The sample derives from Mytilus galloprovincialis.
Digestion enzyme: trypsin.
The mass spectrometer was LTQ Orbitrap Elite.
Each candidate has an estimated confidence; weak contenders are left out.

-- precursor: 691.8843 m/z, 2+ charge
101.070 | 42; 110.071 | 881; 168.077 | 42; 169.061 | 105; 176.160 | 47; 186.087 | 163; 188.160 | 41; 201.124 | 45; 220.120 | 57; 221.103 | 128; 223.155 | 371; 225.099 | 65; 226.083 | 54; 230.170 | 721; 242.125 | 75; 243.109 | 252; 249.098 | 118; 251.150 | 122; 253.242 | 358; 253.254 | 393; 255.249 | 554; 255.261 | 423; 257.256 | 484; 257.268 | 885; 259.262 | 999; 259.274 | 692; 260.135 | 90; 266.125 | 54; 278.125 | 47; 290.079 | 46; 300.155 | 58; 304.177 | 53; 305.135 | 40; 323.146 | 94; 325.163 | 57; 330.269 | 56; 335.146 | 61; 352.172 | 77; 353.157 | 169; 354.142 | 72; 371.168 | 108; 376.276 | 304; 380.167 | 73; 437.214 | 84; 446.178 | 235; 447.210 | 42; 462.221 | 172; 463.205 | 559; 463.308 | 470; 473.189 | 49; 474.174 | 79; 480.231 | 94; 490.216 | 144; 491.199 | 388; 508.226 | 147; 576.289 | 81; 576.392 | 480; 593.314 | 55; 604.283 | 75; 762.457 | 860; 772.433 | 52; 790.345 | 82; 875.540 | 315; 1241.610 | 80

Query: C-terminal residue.
Lysine, symbol K.

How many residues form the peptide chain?
Its length is 11 residues.

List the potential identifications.
QGGQHIADISK(tmt) (99%)

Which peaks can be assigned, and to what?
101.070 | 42 a1; 110.071 | 881 H immonium; 168.077 | 42 b2-H2O; 169.061 | 105 b2-NH3; 176.160 | 47 ?; 186.087 | 163 b2; 188.160 | 41 ?; 201.124 | 45 ?; 220.120 | 57 ?; 221.103 | 128 ?; 223.155 | 371 ?; 225.099 | 65 b3-H2O; 226.083 | 54 b3-NH3; 230.170 | 721 tag ion; 242.125 | 75 ?; 243.109 | 252 b3; 249.098 | 118 ?; 251.150 | 122 ?; 253.242 | 358 ?; 253.254 | 393 ?; 255.249 | 554 ?; 255.261 | 423 ?; 257.256 | 484 ?; 257.268 | 885 ?; 259.262 | 999 ?; 259.274 | 692 ?; 260.135 | 90 ?; 266.125 | 54 ?; 278.125 | 47 ?; 290.079 | 46 ?; 300.155 | 58 internal IAD; 304.177 | 53 ?; 305.135 | 40 ?; 323.146 | 94 internal GQH; 325.163 | 57 ?; 330.269 | 56 ?; 335.146 | 61 ?; 352.172 | 77 ?; 353.157 | 169 b4-H2O; 354.142 | 72 b4-NH3; 371.168 | 108 b4; 376.276 | 304 y1; 380.167 | 73 internal GGQH; 437.214 | 84 internal HIAD; 446.178 | 235 ?; 447.210 | 42 ?; 462.221 | 172 ?; 463.205 | 559 ?; 463.308 | 470 y2; 473.189 | 49 ?; 474.174 | 79 ?; 480.231 | 94 a5; 490.216 | 144 b5-H2O; 491.199 | 388 b5-NH3; 508.226 | 147 b5; 576.289 | 81 ?; 576.392 | 480 y3; 593.314 | 55 ?; 604.283 | 75 b6-NH3; 762.457 | 860 y5; 772.433 | 52 ?; 790.345 | 82 b8-NH3; 875.540 | 315 y6; 1241.610 | 80 ?

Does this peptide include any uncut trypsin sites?
It has none.